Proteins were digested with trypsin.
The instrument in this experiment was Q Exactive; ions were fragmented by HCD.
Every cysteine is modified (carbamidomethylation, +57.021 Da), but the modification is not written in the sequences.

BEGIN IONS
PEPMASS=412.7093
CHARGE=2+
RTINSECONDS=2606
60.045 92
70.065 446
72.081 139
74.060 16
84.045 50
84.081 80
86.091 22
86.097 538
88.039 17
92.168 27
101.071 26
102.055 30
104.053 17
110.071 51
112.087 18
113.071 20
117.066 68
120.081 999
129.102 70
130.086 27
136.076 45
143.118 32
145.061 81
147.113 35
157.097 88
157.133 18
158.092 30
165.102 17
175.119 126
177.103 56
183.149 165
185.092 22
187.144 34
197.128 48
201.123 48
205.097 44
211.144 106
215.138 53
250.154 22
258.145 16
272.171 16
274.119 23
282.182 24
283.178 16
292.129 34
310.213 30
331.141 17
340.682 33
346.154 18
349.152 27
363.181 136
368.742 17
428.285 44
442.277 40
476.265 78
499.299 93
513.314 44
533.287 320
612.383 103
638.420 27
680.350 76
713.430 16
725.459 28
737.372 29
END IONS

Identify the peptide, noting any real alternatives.
SGFGIGMR
Confidence: firm, 99%
Other candidates: -

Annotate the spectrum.
y1 (175.12); y3 (363.18); y4 (476.27); y5 (533.29); y6 (680.35); y6^2+ (340.68); y7 (737.37); b2 (145.06); b3 (292.13); b4 (349.15); y1-NH3 (158.09); y3-NH3 (346.15); b3-H2O (274.12); b4-H2O (331.14); a1 (60.05); a2 (117.07); internal-GF-CO (177.10); internal-GF (205.10); immonium L/I (86.10); immonium M (104.05); immonium R-NH3 (112.09); immonium F (120.08)